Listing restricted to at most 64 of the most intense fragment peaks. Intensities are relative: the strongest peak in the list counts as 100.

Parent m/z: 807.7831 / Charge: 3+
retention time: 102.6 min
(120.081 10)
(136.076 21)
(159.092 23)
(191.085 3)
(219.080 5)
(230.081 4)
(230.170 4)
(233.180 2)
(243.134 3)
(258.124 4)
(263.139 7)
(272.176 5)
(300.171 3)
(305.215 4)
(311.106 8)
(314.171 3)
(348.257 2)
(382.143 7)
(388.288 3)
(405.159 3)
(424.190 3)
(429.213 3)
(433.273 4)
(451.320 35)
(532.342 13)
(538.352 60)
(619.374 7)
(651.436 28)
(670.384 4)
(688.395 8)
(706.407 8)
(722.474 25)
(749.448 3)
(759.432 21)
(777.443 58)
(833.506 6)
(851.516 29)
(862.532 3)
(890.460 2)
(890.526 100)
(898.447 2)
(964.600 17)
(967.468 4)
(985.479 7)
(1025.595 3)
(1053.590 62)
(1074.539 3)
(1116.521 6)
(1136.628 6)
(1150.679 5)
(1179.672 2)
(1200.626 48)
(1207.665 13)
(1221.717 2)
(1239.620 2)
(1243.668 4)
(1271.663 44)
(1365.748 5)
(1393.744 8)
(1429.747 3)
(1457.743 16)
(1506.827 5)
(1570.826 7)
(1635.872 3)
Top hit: [+304.2071]-GAVSSALYM[+15.9949]AWLEALSK[+304.2071] (0.99)
PTMs: a TMTpro tag on the N-terminus, oxidation on M9 and a TMTpro tag on K17 | Matched intensity: 91% | Cleavages seen: 15 of 16 | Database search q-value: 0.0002 | Neutral mass: 2420.327 Da | Order not fixed by the main ion series: G1-A2
Ions assigned:
(120.081 10) <unassigned>
(136.076 21) <immonium Y>
(159.092 23) <immonium W>
(191.085 3) <internal M[+15.9949]A-CO>
(219.080 5) <internal M[+15.9949]A>
(230.081 4) <unassigned>
(230.170 4) <unassigned>
(233.180 2) <unassigned>
(243.134 3) <internal LE>
(258.124 4) <internal AW>
(263.139 7) <unassigned>
(272.176 5) <internal WL-CO>
(300.171 3) <internal WL>
(305.215 4) <tag ion>
(311.106 8) <internal YM[+15.9949]>
(314.171 3) <internal LEA>
(348.257 2) <unassigned>
(382.143 7) <internal YM[+15.9949]A>
(388.288 3) <unassigned>
(405.159 3) <internal M[+15.9949]AW>
(424.190 3) <internal LYM[+15.9949]>
(429.213 3) <internal WLE>
(433.273 4) <b2>
(451.320 35) <y1>
(532.342 13) <b3>
(538.352 60) <y2>
(619.374 7) <b4>
(651.436 28) <y3>
(670.384 4) <unassigned>
(688.395 8) <b5-H2O>
(706.407 8) <b5>
(722.474 25) <y4>
(749.448 3) <a6>
(759.432 21) <b6-H2O>
(777.443 58) <b6>
(833.506 6) <y5-H2O>
(851.516 29) <y5>
(862.532 3) <a7>
(890.460 2) <unassigned>
(890.526 100) <b7>
(898.447 2) <unassigned>
(964.600 17) <y6>
(967.468 4) <unassigned>
(985.479 7) <unassigned>
(1025.595 3) <a8>
(1053.590 62) <b8>
(1074.539 3) <unassigned>
(1116.521 6) <unassigned>
(1136.628 6) <b9-CH4SO>
(1150.679 5) <y7>
(1179.672 2) <unassigned>
(1200.626 48) <b9>
(1207.665 13) <b10-CH4SO>
(1221.717 2) <y8>
(1239.620 2) <unassigned>
(1243.668 4) <a10>
(1271.663 44) <b10>
(1365.748 5) <unassigned>
(1393.744 8) <b11-CH4SO>
(1429.747 3) <a11>
(1457.743 16) <b11>
(1506.827 5) <b12-CH4SO>
(1570.826 7) <b12>
(1635.872 3) <b13-CH4SO>

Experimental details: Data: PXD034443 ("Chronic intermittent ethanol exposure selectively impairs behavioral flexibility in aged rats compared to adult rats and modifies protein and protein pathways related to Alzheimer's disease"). The sample originates from Rattus norvegicus. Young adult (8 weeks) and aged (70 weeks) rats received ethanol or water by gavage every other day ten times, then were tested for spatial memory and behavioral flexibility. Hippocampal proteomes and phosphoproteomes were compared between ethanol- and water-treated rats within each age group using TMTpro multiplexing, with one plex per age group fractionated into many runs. Sample conditions: material: hippocampus; time: young adult (8 weeks old at start); tmt mix: ethanol gavage and water gavage rats; fraction: 23. The protease used was trypsin. These spectra were measured on Q Exactive HF.